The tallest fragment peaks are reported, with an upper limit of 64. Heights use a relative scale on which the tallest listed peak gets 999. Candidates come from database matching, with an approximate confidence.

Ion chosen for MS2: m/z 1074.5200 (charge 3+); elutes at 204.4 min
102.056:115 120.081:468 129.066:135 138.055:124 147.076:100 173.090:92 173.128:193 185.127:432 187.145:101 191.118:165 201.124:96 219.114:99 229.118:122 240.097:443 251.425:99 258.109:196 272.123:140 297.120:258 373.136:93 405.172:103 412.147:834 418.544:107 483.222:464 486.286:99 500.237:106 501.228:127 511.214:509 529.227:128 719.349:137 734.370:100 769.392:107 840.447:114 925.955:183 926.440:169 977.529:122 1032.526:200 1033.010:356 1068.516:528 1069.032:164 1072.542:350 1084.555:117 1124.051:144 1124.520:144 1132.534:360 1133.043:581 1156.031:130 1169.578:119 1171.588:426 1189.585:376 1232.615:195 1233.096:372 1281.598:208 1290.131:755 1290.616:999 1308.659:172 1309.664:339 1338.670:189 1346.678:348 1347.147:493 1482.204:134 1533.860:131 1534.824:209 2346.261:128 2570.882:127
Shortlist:
* EQGDVIDSIEAN(+0.98)VENAEVHVQQANQQLSR	about even, 60%
* EQGDVIDSIEANVEN(+0.98)AEVHVQQANQQLSR	less likely, 20%
These differ only in where the modification sits.
Fragment matches (first sequence): 102.056 -> a1, 173.128 -> int(SI-CO), 201.124 -> int(SI), 229.118 -> int(ID), 240.097 -> b2-H2O, 258.109 -> b2, 272.123 -> int(GDV), 297.120 -> b3-H2O, 412.147 -> b4-H2O, 501.228 -> a5, 511.214 -> b5-H2O, 529.227 -> b5, 925.955 -> y16(2+), 1033.010 -> y18(2+), 1068.516 -> y19(2+), 1072.542 -> y9, 1124.051 -> y20-H2O(2+), 1124.520 -> y20-NH3(2+), 1133.043 -> y20(2+), 1189.585 -> y21(2+), 1233.096 -> y22(2+), 1281.598 -> y23-H2O(2+), 1290.616 -> y23(2+), 1308.659 -> y11, 1338.670 -> y24-NH3(2+), 1347.147 -> y24(2+)

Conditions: Sample from Homo sapiens. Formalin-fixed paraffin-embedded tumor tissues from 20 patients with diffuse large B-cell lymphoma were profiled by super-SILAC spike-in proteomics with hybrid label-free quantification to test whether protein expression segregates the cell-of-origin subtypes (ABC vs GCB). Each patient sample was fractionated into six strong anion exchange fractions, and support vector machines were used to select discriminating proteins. Sample conditions: material: formalin-fixed paraffin-embedded tumor tissue; clinical group: diffuse large B-cell lymphoma; mixed: patient tumor and super-SILAC cell line standard; extract: tryptic peptides, strong anion exchange fractionation. Ions fragmented via HCD.